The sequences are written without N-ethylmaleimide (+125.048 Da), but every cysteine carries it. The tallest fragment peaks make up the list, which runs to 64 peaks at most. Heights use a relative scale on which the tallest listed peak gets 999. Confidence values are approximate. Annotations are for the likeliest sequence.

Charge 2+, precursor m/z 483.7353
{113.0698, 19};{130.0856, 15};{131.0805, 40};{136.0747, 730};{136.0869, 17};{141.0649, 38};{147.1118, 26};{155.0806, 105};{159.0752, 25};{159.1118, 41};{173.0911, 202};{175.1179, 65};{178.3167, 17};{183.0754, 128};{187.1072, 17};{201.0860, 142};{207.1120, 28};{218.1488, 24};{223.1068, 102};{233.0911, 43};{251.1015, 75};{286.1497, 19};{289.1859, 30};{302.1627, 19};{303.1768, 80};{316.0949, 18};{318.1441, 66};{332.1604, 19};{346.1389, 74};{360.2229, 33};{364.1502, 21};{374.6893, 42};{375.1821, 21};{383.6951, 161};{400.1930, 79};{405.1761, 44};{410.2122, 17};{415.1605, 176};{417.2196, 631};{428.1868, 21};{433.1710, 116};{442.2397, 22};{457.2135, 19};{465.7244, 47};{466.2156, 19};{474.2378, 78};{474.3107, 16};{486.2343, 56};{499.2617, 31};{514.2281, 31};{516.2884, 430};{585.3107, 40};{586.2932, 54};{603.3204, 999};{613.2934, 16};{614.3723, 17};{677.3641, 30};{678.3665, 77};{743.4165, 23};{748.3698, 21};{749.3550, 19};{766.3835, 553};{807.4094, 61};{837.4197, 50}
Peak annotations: 175.1179 is y1; 303.1768 is y2; 417.2196 is y3; 516.2884 is y4; 603.3204 is y5; 302.1627 is y5++; 766.3835 is y6; 383.6951 is y6++; 837.4197 is y7; 201.0860 is b2; 364.1502 is b3; 286.1497 is y2-NH3; 400.1930 is y3-NH3; 499.2617 is y4-NH3; 585.3107 is y5-H2O; 586.2932 is y5-NH3; 748.3698 is y6-H2O; 749.3550 is y6-NH3; 374.6893 is y6-H2O++; 375.1821 is y6-NH3++; 410.2122 is y7-H2O++; 183.0754 is b2-H2O; 346.1389 is b3-H2O; 433.1710 is b4-H2O; 173.0911 is a2; 159.1118 is int(SV-CO); 187.1072 is int(SV); 223.1068 is int(YS-CO); 233.0911 is int(YS-H2O); 251.1015 is int(YS); 136.0747 is imm Y
Candidates:
* EAYSVNQR - secure, 99%
Mods: none
Calculated monoisotopic mass: 965.4567 Da
Precursor mass error: -0.6 ppm
Cleavages seen: 7 of 7
Neutral mass: 965.456 Da
Residues whose order the peaks leave open: none

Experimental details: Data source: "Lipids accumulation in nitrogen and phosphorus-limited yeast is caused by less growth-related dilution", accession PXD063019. Species in the dataset: Yarrowia lipolytica and Rhodotorula toruloides. Protein digestion was performed with trypsin. Fragmentation mode: HCD.